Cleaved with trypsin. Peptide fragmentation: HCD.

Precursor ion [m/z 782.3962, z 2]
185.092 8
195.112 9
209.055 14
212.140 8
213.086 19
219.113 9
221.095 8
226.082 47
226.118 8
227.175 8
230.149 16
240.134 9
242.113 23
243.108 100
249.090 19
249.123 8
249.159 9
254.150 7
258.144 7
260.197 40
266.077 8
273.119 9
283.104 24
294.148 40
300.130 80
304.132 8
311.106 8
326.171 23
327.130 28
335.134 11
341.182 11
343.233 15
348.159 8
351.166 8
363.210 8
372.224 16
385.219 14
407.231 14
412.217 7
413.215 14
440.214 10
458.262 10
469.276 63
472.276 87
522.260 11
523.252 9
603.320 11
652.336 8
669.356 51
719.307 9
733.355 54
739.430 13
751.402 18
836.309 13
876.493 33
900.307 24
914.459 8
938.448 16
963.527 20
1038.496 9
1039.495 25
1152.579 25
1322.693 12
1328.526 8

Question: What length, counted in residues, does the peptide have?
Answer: 14 residues in total.

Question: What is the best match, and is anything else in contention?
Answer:
1) NQGIITGNYMPDLK [almost certain]

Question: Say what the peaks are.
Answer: 243.108 b2; 472.276 y4; 300.130 b3; 226.082 b2-NH3; 260.197 y2; 283.104 b3-NH3; 326.171 internal PDL; 413.215 b4; 385.219 a4; 603.320 y5; 335.134 internal GNY; 1038.496 y9; 273.119 internal TGN; 652.336 y12-H2O 2+

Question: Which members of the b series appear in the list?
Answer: b2, b3 and b4.

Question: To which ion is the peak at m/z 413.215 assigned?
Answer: Ion: b4. m/z: 413.215. Corresponds to the first 4 residues (NQGI), charge 1+.

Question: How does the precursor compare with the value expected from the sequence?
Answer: From the calculated m/z, 782.3954, an error of +1.0 ppm follows.